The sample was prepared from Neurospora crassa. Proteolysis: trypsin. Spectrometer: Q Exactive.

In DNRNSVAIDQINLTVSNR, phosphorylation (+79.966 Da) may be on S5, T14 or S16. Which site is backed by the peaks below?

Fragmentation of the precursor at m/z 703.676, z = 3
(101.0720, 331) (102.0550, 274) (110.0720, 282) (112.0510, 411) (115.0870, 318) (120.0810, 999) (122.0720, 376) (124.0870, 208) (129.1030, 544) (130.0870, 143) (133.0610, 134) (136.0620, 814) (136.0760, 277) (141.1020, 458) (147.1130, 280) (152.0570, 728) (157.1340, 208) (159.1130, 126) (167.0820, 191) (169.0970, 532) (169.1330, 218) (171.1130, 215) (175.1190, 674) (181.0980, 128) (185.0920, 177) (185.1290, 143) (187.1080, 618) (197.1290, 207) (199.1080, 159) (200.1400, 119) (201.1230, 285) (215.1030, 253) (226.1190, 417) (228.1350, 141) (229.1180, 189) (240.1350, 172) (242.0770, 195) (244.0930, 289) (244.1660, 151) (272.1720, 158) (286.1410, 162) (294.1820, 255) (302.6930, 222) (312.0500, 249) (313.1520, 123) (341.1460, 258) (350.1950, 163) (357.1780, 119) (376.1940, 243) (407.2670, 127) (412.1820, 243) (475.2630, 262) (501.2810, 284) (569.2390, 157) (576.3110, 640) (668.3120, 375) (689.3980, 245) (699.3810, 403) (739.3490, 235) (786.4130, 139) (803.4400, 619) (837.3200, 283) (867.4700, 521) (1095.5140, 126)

A fit to y5 at 576.3110, y7 at 803.4400 and b7 at 837.3200 is obtained with S5 and not with T14. The ion evidence from y5 at 576.3110, y7 at 803.4400 and b7 at 837.3200 matches a modified S5 and not a modification on S16. The site is S5, that is, DNRNS[+79.9663]VAIDQINLTVSNR.

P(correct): 99%
Assigned peaks: 175.1190 = y1 | 376.1940 = y3 | 475.2630 = y4 | 576.3110 = y5 | 689.3980 = y6 | 803.4400 = y7 | 837.3200 = b7 | 786.4130 = y7-NH3 | 569.2390 = b5-H3PO4 | 668.3120 = b6-H3PO4 | 739.3490 = b7-H3PO4 | 1095.5140 = b10-H3PO4 | 357.1780 = internal-IDQ | 101.0720 = Imm-Q